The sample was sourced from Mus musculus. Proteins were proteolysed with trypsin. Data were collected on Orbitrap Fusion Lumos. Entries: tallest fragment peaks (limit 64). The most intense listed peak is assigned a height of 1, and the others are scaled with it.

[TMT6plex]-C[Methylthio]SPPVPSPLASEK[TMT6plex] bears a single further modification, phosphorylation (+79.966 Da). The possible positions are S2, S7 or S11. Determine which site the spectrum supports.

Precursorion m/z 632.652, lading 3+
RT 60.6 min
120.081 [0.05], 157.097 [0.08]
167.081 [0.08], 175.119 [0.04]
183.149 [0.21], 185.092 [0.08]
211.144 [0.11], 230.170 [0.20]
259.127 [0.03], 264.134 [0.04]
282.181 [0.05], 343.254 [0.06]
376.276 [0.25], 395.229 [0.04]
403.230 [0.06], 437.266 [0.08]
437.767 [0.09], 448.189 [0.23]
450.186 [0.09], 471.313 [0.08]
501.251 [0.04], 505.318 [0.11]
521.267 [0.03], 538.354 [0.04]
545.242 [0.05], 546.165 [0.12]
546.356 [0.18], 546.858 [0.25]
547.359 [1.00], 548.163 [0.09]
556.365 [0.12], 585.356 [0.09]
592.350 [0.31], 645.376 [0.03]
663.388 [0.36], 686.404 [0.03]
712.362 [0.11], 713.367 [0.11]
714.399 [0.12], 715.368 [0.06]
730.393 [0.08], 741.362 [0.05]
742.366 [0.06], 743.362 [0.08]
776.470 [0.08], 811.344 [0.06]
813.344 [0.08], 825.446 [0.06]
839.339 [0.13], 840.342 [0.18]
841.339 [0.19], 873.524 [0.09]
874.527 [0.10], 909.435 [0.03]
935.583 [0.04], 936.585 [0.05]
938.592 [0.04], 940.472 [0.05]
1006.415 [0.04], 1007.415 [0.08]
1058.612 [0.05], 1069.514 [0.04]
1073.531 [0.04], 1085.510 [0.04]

With the modification on S2 there is a fit to b2 at 546.165 and b5 at 839.339; with it on S7 there is not. y3 at 592.350, y4 at 663.388 and b5 at 839.339 can be explained by S2 but not by S11. Modified at S2: [TMT6plex]-C[Methylthio]S[Phospho]PPVPSPLASEK[TMT6plex].

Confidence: 99%
Assigned peaks: 230.170 [tag ion], 282.181 [internal-PLA], 376.276 [y1], 395.229 [internal-PSPL], 437.266 [y6++], 448.189 [b2-H3PO4], 505.318 [y2], 545.242 [b3-H3PO4], 546.165 [b2], 592.350 [y3], 645.376 [y4-H2O], 663.388 [y4], 741.362 [b5-H3PO4], 776.470 [y5], 811.344 [a5], 839.339 [b5], 873.524 [y6]